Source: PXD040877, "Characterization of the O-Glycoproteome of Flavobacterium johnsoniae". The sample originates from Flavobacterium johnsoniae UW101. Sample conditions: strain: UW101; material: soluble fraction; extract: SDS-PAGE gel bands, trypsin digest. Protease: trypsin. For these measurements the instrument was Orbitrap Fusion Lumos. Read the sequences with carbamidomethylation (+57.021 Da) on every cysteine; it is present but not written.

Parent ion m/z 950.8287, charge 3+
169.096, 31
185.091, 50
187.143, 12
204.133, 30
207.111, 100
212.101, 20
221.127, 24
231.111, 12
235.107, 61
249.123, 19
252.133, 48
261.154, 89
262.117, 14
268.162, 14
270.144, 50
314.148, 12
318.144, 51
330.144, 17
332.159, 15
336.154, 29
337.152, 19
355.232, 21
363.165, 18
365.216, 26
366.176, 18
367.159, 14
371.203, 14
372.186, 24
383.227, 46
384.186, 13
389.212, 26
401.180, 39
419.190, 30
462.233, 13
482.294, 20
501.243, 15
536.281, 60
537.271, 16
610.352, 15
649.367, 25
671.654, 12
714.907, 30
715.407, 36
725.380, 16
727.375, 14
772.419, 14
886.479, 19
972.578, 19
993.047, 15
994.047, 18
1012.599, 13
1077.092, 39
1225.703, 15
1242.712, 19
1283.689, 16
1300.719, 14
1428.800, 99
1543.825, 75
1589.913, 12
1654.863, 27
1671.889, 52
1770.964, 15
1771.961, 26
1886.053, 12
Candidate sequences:
#1 AYTTFNPATLVQN[Deamidated]WNRPILIFQGGK | 0.99
Mods: deamidation on N13; Elemental formula: C133H200N34O36; Calculated mass: 2849.4864 Da; Precursor error: -7.8 ppm; Source protein: Peptidase S9, prolyl oligopeptidase active site domain protein (Fjoh_0636, A5FM97); Neutral mass: 2849.464 Da
Marked peaks: a2+ 207.111 | y12+ 1428.800 | y3+ 261.154 | y13+ 1543.825 | b2+ 235.107 | y5+ 536.281 | y14+ 1671.889 | b3-H2O+ 318.144 | PAT internal 270.144 | PAT-H2O internal 252.133 | PATL internal 383.227 | y19++ 1077.092 | y12++ iso1 715.407 | PA internal 169.096 | y2+ 204.133 | b4-H2O+ 419.190 | y12++ 714.907 | b3+ 336.154 | y14-NH3+ 1654.863 | y15+ iso1 1771.961 | y4+ 389.212 | y6+ 649.367 | TF-CO internal 221.127 | y4-NH3+ 372.186 | PATLV internal 482.294 | NP internal 212.101 | y9+ 972.578 | TF internal 249.123 | TFN internal 363.165 | y11-NH3+ 1225.703 | y15+ 1770.964 | y17++ 993.047 | PATLVQ internal 610.352 | FN internal 262.117 | y4-H2O+ 371.203 | y13++ 772.419 | NPAT internal 384.186 | TF-H2O internal 231.111